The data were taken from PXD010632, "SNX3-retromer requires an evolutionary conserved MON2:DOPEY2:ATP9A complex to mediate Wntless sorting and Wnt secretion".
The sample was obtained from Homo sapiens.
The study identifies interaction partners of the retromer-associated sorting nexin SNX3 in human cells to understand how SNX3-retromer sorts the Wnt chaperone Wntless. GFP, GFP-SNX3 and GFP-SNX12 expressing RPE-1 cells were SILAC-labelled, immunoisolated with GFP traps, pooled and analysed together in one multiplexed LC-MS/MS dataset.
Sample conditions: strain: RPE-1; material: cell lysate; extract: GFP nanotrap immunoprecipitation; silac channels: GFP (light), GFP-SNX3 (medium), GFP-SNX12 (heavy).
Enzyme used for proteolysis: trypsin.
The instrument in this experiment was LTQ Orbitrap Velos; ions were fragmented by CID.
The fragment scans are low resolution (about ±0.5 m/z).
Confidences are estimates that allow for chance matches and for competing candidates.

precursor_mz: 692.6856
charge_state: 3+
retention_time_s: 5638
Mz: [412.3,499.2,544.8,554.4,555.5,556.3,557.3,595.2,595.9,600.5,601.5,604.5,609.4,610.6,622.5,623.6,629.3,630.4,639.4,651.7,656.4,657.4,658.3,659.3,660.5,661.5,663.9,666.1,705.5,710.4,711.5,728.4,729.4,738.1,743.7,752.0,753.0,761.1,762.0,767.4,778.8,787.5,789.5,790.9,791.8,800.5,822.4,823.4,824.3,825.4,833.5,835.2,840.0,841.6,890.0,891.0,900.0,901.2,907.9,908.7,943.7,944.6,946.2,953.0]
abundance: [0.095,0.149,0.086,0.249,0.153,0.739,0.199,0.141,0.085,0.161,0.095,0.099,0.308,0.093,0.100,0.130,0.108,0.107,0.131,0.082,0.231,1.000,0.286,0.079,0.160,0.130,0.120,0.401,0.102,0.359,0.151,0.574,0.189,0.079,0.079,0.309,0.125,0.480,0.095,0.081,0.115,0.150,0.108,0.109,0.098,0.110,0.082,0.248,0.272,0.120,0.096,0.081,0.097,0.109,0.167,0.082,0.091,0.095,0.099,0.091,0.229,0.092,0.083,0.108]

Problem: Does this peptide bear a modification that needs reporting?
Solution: Yes. Present: a heavy SILAC label on R19.

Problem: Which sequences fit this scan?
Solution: ATSEIFHSQSFLATGSNLR[Label:13C(6)15N(4)]
Match confidence: very high

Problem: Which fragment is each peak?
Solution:
* 412.3 = y3
* 499.2 = y4
* 544.8 = b10 2+
* 556.3 = y5
* 557.3 = y5 iso1
* 609.4 = b11-H2O 2+
* 657.4 = y6
* 658.3 = y6 iso1
* 666.1 = b12-H2O 2+
* 710.4 = b13 2+
* 728.4 = y7
* 729.4 = y7 iso1
* 752.0 = b14-H2O 2+
* 761.1 = b14 2+
* 789.5 = b15 2+
* 841.6 = y8
* 890.0 = b17 2+

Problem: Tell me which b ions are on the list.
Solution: b10, b13, b14, b15 and b17.

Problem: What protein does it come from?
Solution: Septin-10 (SEPTIN10, Q9P0V9), residues 425 to 443.

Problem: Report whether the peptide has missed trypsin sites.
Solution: No missed cleavages.